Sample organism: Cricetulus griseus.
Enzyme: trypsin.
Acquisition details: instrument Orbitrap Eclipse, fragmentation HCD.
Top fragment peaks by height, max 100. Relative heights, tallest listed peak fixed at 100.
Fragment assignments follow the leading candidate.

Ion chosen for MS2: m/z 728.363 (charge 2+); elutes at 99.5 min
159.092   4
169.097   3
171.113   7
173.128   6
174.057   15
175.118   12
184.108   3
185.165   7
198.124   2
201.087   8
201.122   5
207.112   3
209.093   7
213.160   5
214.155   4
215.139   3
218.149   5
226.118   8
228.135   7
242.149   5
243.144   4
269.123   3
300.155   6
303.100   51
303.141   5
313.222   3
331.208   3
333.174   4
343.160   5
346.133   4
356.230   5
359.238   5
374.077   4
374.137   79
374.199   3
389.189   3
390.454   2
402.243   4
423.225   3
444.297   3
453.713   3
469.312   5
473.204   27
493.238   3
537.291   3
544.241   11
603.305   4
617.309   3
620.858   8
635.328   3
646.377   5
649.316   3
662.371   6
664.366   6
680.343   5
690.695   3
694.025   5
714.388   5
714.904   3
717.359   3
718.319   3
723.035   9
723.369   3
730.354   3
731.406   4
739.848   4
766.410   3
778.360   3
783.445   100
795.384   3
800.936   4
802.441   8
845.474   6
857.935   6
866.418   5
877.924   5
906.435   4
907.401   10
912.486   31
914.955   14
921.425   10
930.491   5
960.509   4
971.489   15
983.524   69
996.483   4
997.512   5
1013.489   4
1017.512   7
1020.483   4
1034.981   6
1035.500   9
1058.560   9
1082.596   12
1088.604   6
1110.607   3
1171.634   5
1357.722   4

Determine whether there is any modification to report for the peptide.
Yes. Present: acetylation on the N-terminus.

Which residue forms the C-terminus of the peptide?
Arginine (R)

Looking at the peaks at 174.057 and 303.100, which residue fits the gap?
The two peaks differ by 129.043; this matches glutamate (E), residue mass 129.043.

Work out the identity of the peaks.
175.118 [y1+]; 331.208 [y3+]; 402.243 [y4+]; 783.445 [y8+]; 912.486 [y9+]; 983.524 [y10+]; 1082.596 [y11+]; 174.057 [b1+]; 303.100 [b2+]; 374.137 [b3+]; 473.204 [b4+]; 544.241 [b5+]; 171.113 [internal AV]; 201.087 [internal EA]; 228.135 [internal NL]; 269.123 [internal PGN]; 300.155 [internal EAV]

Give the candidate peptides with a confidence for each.
[Acetyl]-MEAVAEPGNLAGVR
Confidence: 0.99
Probably co-isolated: QLVGHMEELEGDAQSILDAK/3 at m/z 728.36, with 218.149 [y2+]; 242.149 [b2+]; 333.174 [y3+]; 646.377 [y6+]; 795.384 [b7+]; 845.474 [y8+]; 1017.512 [y10+]